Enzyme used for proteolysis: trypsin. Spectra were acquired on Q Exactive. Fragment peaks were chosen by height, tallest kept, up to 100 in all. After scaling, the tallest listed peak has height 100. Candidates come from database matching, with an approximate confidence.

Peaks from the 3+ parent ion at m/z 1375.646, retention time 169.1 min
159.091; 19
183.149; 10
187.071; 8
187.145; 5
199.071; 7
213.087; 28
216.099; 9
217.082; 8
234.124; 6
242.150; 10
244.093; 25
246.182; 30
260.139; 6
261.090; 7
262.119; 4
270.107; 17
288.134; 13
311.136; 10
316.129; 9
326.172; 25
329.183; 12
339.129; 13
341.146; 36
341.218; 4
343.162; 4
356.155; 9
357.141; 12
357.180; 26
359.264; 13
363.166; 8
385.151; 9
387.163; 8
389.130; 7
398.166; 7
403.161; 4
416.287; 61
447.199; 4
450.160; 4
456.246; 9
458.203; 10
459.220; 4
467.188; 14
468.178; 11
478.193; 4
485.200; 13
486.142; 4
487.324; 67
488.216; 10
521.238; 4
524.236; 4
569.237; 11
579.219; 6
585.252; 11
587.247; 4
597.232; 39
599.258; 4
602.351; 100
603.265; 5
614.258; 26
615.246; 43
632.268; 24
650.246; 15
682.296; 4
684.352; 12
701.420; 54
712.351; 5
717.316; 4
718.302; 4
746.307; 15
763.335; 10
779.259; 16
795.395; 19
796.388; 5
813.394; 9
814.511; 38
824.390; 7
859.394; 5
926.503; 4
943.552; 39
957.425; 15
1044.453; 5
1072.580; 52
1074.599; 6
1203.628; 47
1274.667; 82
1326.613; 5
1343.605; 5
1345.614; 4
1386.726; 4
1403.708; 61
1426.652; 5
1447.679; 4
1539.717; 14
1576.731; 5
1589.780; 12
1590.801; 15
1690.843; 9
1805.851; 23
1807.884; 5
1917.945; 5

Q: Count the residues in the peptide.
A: 38 residues.

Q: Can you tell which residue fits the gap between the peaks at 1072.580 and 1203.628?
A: Subtraction gives 131.048, which matches the residue mass of methionine (M) (131.040).

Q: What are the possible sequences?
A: SGPDQFPLDSEGLTIGDDTNFLDTWEAMEELVDAGLVK
Reliability: 0.99

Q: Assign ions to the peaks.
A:
  159.091 imm. W
  187.071 internal-EG
  199.071 internal-SE-H2O
  213.087 internal-PD
  216.099 internal-TN
  217.082 internal-SE
  234.124 internal-NF-CO
  242.150 internal-AGL
  244.093 internal-DQ
  246.182 y2
  260.139 internal-TW-CO
  261.090 internal-ME
  262.119 internal-NF
  270.107 internal-GPD
  288.134 internal-TW
  316.129 internal-WE
  326.172 internal-PLD
  339.129 b4-H2O
  341.146 internal-PDQ
  341.218 internal-AGLV
  343.162 internal-VDAG
  357.141 b4
  359.264 y3
  363.166 internal-TNF
  385.151 internal-DTW-H2O
  387.163 internal-WEA
  389.130 internal-DSEG
  398.166 internal-GPDQ
  403.161 internal-DTW
  416.287 y4
  467.188 b5-H2O
  468.178 b5-NH3
  478.193 internal-DTNF
  485.200 b5
  487.324 y5
  488.216 internal-PDQF
  602.351 y6
  614.258 b6-H2O
  615.246 b6-NH3
  632.268 b6
  701.420 y7
  795.395 y14++
  814.511 y8
  824.390 b8-H2O
  943.552 y9
  957.425 b9
  1044.453 b10
  1072.580 y10
  1203.628 y11
  1274.667 y12
  1343.605 b13
  1403.708 y13
  1426.652 b14-H2O
  1539.717 b15-H2O
  1589.780 y14
  1690.843 y15
  1805.851 y16